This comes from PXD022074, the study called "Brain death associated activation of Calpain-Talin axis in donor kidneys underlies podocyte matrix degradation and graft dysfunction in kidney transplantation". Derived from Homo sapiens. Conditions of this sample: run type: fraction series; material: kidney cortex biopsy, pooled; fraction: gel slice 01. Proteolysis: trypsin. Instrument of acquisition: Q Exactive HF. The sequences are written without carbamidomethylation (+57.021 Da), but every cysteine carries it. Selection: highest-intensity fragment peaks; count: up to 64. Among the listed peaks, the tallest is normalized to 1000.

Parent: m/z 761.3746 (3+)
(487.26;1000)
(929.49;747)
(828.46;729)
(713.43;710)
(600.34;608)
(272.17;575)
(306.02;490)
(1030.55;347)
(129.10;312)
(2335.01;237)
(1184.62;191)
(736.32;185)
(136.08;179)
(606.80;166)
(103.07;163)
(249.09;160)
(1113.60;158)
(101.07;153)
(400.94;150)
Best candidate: ANKYDGSGQIAM[Oxidation]TTN[Deamidated]LLSQPR
How sure: probable
Modified residues: oxidation on M12 and deamidation on N15 | Molecular formula: C95H156N28O35S | Calculated monoisotopic mass: 2281.1009 Da | Error: +0.5 ppm | Explained intensity: 77% | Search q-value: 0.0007 | Taxon: Homo sapiens | Precursor neutral mass: 2281.102 Da
Peak labels: 487.26 (y(4)), 929.49 (y(8)), 828.46 (y(7)), 713.43 (y(6)), 600.34 (y(5)), 272.17 (y(2)), 1030.55 (y(9)), 1184.62 (y(11)-CH4SO), 736.32 (b(7)), 136.08 (Imm-Y), 249.09 (int(M[Oxidation]T)), 101.07 (Imm-Q)